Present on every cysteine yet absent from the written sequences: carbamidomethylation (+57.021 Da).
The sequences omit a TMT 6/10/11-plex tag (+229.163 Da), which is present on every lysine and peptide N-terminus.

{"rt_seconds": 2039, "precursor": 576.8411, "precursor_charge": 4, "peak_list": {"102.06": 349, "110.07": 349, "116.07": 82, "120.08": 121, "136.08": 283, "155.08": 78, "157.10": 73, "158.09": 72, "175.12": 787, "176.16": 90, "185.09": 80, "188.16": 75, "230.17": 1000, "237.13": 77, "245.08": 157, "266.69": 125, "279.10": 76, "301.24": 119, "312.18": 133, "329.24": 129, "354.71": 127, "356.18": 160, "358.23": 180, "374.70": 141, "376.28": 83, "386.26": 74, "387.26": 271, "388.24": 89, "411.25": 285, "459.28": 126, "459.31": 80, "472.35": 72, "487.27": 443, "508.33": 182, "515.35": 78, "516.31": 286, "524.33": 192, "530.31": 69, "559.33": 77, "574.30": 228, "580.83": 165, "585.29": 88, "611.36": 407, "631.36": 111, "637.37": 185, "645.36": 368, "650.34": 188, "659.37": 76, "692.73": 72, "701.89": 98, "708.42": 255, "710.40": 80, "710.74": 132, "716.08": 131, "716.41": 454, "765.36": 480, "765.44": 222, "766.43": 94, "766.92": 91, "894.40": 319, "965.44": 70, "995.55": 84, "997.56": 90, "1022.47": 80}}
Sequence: VTEKDEEIEQIKR
Match confidence: high
PTMs: only the fixed ones | Calculated monoisotopic mass: 2303.3305 Da | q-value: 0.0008 | Taxon: Mus musculus | Stretches of unproven order: T2-E3, K4-D5, Q10-I11
Identified fragments: 102.06 = imm(E) | 158.09 = y1-NH3 | 175.12 = y1 | 230.17 = intact tag | 266.69 = y2^2 | 301.24 = a1 | 329.24 = b1 | 387.26 = y4^2 | 508.33 = y6^2 | 515.35 = y2-NH3 | 516.31 = b5^2 | 559.33 = b3 | 580.83 = b6^2 | 637.37 = y8^2 | 645.36 = b7^2 | 659.37 = y12^3 | 701.89 = b8^2

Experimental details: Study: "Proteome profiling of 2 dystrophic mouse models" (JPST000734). Organism of origin: Mus musculus. Digested with trypsin. Instrument used: Q Exactive. Fragmentation used: HCD.